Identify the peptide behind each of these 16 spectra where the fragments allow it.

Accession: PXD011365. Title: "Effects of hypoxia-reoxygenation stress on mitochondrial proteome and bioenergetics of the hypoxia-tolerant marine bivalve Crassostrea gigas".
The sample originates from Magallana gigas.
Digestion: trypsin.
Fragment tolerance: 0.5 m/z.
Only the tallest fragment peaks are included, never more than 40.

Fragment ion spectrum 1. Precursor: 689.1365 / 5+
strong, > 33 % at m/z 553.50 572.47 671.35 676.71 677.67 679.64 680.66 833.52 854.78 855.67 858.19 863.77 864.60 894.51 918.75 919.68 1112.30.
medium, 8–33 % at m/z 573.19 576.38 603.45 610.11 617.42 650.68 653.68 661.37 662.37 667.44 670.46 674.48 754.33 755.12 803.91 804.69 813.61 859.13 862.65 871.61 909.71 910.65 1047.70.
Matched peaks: 858.19: y15++; 572.47: y15+++; 1047.70: y18++; 1112.30: y19++; 617.42: b6; 553.50: b10++; 610.11: b11++; 674.48: b12++; 813.61: b14++; 863.77: b15++; 576.38: b15+++
Rank 1: VHHEGGFLNNIEDYTPQLQDINTGDNKFPK at M+1
Match confidence: about even
Also possible: -
Observed mass: 3440.646 Da (M+1 peak)

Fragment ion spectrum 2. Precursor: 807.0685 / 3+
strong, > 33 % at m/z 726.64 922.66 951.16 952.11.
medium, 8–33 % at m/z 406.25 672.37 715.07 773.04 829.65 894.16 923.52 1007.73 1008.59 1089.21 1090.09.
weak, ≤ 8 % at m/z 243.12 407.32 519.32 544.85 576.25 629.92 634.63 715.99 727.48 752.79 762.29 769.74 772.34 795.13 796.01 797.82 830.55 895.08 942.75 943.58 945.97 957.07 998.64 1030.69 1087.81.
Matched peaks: 544.85: y9++; 629.92: y11++; 715.07: y13++; 772.34: y14++; 829.65: y15++; 894.16: y16++; 922.66: y17++; 951.16: y18++; 1007.73: y19++; 672.37: y19+++; 1089.21: y20++; 726.64: y20+++; 243.12: b2; 406.25: b3; 519.32: b4; 576.25: b5; 762.29: b7; 1087.81: b20++; 998.64: y19-H2O++; 407.32: b3 isotope
Rank 1: LEYLGGENN(+0.98)GIAVISMERPEAR
Match confidence: highly likely
Also possible: -
Explained intensity: 70%
Cleavages seen: 11 of 21
Observed mass: 2418.184 Da

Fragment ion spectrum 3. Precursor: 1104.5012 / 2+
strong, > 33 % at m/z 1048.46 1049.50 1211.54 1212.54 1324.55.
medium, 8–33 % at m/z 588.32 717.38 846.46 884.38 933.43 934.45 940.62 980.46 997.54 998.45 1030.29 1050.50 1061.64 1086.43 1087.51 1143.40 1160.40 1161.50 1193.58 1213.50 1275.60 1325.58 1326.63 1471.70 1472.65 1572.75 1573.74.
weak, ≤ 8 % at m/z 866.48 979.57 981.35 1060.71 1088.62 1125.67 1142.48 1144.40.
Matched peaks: 588.32: y6; 717.38: y7; 846.46: y8; 933.43: y9; 1048.46: y10; 1211.54: y11; 1324.55: y12; 1471.70: y13; 1572.75: y14; 940.62: y16++; 884.38: b7; 997.54: b8; 1160.40: b9; 1275.60: b10; 1193.58: y11-H2O; 866.48: b7-H2O; 979.57: b8-H2O; 980.46: b8-NH3; 1142.48: b9-H2O; 1143.40: b9-NH3; 934.45: y9 isotope; 981.35: b8-NH3 isotope; 998.45: b8 isotope; 1049.50: y10 isotope; 1144.40: b9-NH3 isotope; 1161.50: b9 isotope; 1212.54: y11 isotope; 1325.58: y12 isotope; 1472.65: y13 isotope; 1573.74: y14 isotope
Rank 1: VNDFC(+57.02)TFLYN(+0.98)SEEGSVLGR
Match confidence: almost certain
Also possible: -
Explained intensity: 85%
Cleavages seen: 10 of 18
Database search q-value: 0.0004
Observed mass: 2206.988 Da

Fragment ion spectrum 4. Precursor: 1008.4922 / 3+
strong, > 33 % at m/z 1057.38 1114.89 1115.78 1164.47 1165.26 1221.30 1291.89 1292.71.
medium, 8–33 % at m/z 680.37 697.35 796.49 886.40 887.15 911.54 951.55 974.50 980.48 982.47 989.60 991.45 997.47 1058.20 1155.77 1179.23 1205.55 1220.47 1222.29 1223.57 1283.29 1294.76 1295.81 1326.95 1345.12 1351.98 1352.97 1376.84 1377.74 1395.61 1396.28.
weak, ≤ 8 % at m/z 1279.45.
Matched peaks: 887.15: y16++; 1057.38: y19++; 1114.89: y20++; 1164.47: y21++; 1351.98: y24++; 1395.61: y25++; 697.35: b6; 796.49: b7; 911.54: b8; 982.47: b18++; 980.48: a9; 1223.57: a11
Rank 1: YASDFIVDPWGLETASPNDVQLQSN(+0.98)KK
Match confidence: less likely
Also possible: YASDFIVDPWGLETASPN(+0.98)DVQLQSNKK - less likely; YASDFIVDPWGLETASPNDVQ(+0.98)LQSNKK - less likely; YASDFIVDPWGLETASPNDVQLQ(+0.98)SNKK - less likely
Positional isomers that this scan does not fully resolve.
Observed mass: 3022.455 Da

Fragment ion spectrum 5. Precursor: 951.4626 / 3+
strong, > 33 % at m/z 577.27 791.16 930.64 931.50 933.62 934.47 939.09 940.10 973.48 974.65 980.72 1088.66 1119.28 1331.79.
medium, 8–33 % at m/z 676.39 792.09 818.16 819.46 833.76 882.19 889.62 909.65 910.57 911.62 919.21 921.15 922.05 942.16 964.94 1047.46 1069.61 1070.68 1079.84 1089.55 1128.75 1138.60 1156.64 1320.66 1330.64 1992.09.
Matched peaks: 577.27: y5; 676.39: y6; 973.48: y9; 1331.79: y12; 1069.61: y19++; 1320.66: b11; 818.16: b14++; 882.19: b15++; 940.10: b16++; 939.09: y17-H2O++; 1088.66: y10 or b19++; 974.65: y9 isotope
Rank 1: LVDIIC(+57.02)DKM(+15.99)SESLDQDPSLVNSQTK at M+1
Match confidence: highly likely
Also possible: -
Explained intensity: 40%
Cleavages seen: 8 of 24
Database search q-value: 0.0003
Observed mass: 2851.366 Da (M+1 peak)

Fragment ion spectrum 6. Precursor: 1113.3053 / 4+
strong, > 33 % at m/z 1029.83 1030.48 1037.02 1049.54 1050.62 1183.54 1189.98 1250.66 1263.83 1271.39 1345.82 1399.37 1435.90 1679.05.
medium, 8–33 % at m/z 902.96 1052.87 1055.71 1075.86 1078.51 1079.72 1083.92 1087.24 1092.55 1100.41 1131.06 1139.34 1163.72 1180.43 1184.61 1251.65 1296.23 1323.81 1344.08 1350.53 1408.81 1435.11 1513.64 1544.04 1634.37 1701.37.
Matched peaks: 1049.54: y9; 1163.72: y10; 1250.66: y11; 902.96: y16++; 1075.86: y19++; 1189.98: y22++; 1513.64: y27++; 1634.37: y29++; 1408.81: y38+++; 1183.54: b11; 1087.24: b19++; 1323.81: b24++; 1701.37: b31++; 1050.62: y9 isotope; 1184.61: b11 isotope; 1251.65: y11 isotope
Rank 1: VQAVLNESQTILQDIQQYTGATEDIKQ(+0.98)AISNPTNDAFQEK
Match confidence: about even
Also possible: VQAVLNESQTILQDIQQYTGATEDIKQAISN(+0.98)PTNDAFQEK - less likely; VQAVLNESQTILQDIQ(+0.98)QYTGATEDIKQAISNPTNDAFQEK - less likely
Positional isomers that this scan does not fully resolve.
Observed mass: 4449.192 Da

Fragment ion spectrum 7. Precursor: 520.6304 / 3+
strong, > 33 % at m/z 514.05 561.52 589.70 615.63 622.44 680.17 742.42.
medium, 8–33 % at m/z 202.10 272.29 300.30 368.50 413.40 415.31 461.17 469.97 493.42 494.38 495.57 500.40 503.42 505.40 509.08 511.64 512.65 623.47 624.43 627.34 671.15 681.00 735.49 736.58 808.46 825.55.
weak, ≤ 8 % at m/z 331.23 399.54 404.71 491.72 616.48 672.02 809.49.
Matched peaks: 494.38: y4; 622.44: y5; 735.49: y6; 368.50: y6++; 615.63: y11++; 680.17: y12++; 491.72: y13+++; 202.10: b2; 331.23: b3; 825.55: b8; 413.40: b8++; 469.97: b9++; 671.15: y12-H2O++; 495.57: y4 isotope; 623.47: y5 isotope; 736.58: y6 isotope
Rank 1: SNEGKPLVIQFTVK
Match confidence: highly likely
Also possible: -
Explained intensity: 50%
Cleavages seen: 6 of 13
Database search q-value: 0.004
Observed mass: 1558.869 Da
Specificity: one end was not made by the enzyme

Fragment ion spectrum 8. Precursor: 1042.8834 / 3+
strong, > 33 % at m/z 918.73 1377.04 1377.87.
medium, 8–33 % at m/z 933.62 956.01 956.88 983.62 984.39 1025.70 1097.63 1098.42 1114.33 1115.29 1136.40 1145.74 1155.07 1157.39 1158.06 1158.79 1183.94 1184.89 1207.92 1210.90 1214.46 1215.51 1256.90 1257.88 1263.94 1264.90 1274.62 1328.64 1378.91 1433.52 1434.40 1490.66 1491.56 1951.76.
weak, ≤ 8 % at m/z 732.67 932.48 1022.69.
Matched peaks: nothing assigned
Rank 1: unknown
Observed mass: 3125.628 Da

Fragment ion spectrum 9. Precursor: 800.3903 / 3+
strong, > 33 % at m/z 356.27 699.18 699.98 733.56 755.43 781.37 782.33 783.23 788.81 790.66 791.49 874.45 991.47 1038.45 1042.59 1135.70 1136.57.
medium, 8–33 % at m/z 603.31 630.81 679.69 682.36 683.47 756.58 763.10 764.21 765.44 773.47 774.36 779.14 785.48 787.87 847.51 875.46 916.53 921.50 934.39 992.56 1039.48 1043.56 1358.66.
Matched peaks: 603.31: y5; 874.45: y8; 733.56: y13++; 847.51: y15++; 1042.59: y18++; 1135.70: y19++; 763.10: b12++; 991.47: b17++; 916.53: b7-NH3; 875.46: y8 isotope
Rank 1: KWNEFLDKGNEYGTIQGGWR at M+1
Match confidence: more likely than not
Also possible: KWN(+0.98)EFLDKGNEYGTIQGGWR - less likely
A deamidated peptide is hard to tell from a heavier isotope of the unmodified one.
Observed mass: 2398.149 Da (M+1 peak)

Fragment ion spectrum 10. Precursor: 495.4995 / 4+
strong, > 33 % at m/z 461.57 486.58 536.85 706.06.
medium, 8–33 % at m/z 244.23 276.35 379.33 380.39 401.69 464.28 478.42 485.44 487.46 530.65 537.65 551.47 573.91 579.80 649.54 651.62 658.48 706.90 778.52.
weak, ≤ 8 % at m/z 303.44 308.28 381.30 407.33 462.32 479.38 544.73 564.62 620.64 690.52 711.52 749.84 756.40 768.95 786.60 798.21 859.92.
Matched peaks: 244.23: y2; 407.33: y3; 464.28: y4; 551.47: y5; 276.35: y5++; 401.69: y11+++; 536.85: y14+++; 778.52: b6; 658.48: b11++; 649.54: b11-H2O++; 706.06: b12-H2O++
Rank 1: ELEDYKLEHGTISGYPK
Match confidence: highly likely
Also possible: -
Explained intensity: 38%
Cleavages seen: 7 of 16
Observed mass: 1977.969 Da

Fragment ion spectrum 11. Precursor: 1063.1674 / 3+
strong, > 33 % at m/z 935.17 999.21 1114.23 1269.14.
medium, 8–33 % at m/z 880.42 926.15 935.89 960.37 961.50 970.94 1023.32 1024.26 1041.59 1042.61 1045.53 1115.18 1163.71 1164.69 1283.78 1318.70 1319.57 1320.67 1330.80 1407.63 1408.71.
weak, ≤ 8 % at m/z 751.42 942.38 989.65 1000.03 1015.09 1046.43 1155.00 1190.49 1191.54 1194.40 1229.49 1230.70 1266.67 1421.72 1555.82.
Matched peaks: 880.42: y8; 935.17: y18++; 970.94: y19++; 999.21: y20++; 1114.23: y22++; 1163.71: y23++; 960.37: b9; 1190.49: b11; 1318.70: b13; 1283.78: b26++; 926.15: y18-H2O++; 942.38: b9-H2O; 1041.59: b10-H2O; 1229.49: b12-H2O; 961.50: b9 isotope; 1191.54: b11 isotope
Rank 1: ESPSSYPIVVMGAPGFSNNDGTVGAMGIFER at M+1
Match confidence: less likely
Also possible: ESPSSYPIVVMGAPGFSNN(+0.98)DGTVGAMGIFER - less likely; ESPSSYPIVVMGAPGFSN(+0.98)NDGTVGAMGIFER - less likely
Observed mass: 3186.480 Da (M+1 peak)

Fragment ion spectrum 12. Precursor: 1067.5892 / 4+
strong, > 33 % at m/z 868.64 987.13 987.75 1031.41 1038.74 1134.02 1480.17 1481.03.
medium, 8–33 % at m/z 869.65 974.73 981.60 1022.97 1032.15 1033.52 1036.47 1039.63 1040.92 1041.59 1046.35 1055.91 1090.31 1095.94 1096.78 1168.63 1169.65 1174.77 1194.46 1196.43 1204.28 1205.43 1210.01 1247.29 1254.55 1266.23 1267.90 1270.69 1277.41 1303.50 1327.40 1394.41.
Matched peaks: 868.64: y8; 981.60: y9; 1038.74: y10; 1266.23: y24++; 974.73: b18++; 1031.41: b19++; 1134.02: b32+++; 869.65: y8 isotope; 1039.63: y10 isotope
Rank 1: DVNPLHPTASTTEEDKVLLPLGEDTLSQNLGIPIVVVITK at M+1
Match confidence: about even
Also possible: DVN(+0.98)PLHPTASTTEEDKVLLPLGEDTLSQNLGIPIVVVITK - less likely
A deamidated peptide is hard to tell from a heavier isotope of the unmodified one.
Observed mass: 4266.328 Da (M+1 peak)

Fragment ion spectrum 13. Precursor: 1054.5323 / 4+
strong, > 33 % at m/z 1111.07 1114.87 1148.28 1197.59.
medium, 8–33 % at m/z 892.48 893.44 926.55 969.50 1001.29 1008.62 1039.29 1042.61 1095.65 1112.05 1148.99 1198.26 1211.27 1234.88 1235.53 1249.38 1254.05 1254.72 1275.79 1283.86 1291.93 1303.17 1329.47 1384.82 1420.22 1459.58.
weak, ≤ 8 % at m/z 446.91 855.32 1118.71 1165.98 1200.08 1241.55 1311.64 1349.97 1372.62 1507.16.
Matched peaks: 892.48: y8; 446.91: y8++; 1211.27: y22++; 1275.79: y23++; 1311.64: y24++; 1384.82: y25++; 1420.22: y26++; 1008.62: y28+++; 1042.61: y29+++; 1095.65: y30+++; 1114.87: y31+++; 1148.28: y32+++; 1197.59: y33+++; 1254.05: y35+++; 1291.93: y36+++; 1372.62: y38+++; 855.32: b8-H2O; 893.44: y8 isotope
Rank 1: VLELGLFTGC(+57.02)TALAFAESIPEDGKVVSC(+57.02)ELDPHIADLAR at M+1
Match confidence: highly likely
Also possible: -
Explained intensity: 59%
Cleavages seen: 15 of 38
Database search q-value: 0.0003
Observed mass: 4214.100 Da (M+1 peak)

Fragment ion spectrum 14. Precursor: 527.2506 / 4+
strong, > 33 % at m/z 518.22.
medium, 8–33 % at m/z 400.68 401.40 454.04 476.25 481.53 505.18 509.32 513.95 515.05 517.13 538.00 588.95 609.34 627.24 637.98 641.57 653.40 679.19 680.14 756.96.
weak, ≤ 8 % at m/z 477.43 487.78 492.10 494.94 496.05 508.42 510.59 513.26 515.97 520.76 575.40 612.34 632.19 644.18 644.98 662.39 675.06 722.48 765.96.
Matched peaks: 476.25: y4; 575.40: y5; 662.39: y6; 588.95: y10++; 400.68: b8++; 722.48: b13++; 765.96: b14++; 509.32: b5-H2O; 756.96: b14-H2O++; 653.40: y11++ or b7-H2O; 477.43: y4 isotope
Rank 1: KGEPDSGEEEKQESVTVEK at M+1
Match confidence: about even
Also possible: -
Observed mass: 2104.973 Da (M+1 peak)

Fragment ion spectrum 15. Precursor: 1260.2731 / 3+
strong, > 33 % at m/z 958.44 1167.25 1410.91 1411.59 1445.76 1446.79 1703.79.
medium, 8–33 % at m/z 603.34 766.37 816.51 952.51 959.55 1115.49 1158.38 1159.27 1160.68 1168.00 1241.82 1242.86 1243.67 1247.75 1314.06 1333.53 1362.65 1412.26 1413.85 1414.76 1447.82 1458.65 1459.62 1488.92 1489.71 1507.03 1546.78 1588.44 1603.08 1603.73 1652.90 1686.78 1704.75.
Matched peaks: 603.34: y5; 766.37: y6; 952.51: y7; 1115.49: y8; 1167.25: y19++; 1314.06: y22++; 1362.65: y23++; 1410.91: y24++; 1546.78: y26++; 1603.08: y27++; 958.44: b9; 1445.76: b14; 1160.68: b22++; 1507.03: b27++; 1652.90: b29++ or y28++; 959.55: b9 isotope; 1446.79: b14 isotope
Rank 1: TAQSSVIDRPPPPVPGTDEFDISQ(+0.98)QYWYQSVNR
Match confidence: about even
Also possible: TAQSSVIDRPPPPVPGTDEFDISQQ(+0.98)YWYQSVNR - less likely; TAQSSVIDRPPPPVPGTDEFDISQQYWYQSVNR at M+1 - less likely
Observed mass: 3777.797 Da

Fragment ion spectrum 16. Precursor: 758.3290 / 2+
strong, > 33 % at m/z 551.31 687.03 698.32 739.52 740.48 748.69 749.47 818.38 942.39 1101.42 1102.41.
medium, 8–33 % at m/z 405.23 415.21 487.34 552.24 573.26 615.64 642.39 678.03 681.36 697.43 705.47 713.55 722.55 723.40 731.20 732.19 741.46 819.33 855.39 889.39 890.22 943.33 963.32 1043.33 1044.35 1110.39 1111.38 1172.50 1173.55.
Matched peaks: 818.38: y8; 889.39: y9; 1101.42: y11; 551.31: y11++; 415.21: b4; 698.32: b7; 749.47: p-H2O++; 819.33: y8 isotope; 1102.41: y11 isotope
Rank 1: GLDEPDAPNNN(+0.98)GSSK
Match confidence: about even
Also possible: GLDEPDAPNN(+0.98)NGSSK - less likely; GLDEPDAPN(+0.98)NNGSSK - less likely
Positional isomers that this scan does not fully resolve.
Observed mass: 1514.643 Da